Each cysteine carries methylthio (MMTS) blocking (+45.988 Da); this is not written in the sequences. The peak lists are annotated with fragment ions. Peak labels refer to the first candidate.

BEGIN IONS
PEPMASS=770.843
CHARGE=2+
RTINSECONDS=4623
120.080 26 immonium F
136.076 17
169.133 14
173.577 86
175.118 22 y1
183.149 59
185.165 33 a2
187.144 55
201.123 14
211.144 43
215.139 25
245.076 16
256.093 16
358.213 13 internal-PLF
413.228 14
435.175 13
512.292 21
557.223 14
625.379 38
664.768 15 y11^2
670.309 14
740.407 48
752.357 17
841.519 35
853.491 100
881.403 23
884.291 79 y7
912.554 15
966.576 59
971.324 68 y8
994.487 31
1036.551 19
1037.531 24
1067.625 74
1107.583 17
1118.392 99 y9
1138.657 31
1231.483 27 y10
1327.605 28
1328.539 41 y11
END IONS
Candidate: VIPLFSPQCGECR, 99%
Molecular formula: C65H105N17O18S4 | Theoretical neutral mass: 1539.6706 Da | Backbone bonds with an ion: 6 of 12 | From protein: Alcohol dehydrogenase 1 (Adh1, P00329) | Residues: 90-102 | Species: Mus musculus | Measured neutral mass: 1539.671 Da | Residues whose order the peaks leave open: V1-I2, P7-C12

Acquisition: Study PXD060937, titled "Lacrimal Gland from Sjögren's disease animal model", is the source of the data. The sample comes from Mus musculus. Digestion: trypsin. Instrument and fragmentation method: Orbitrap Fusion ETD, HCD.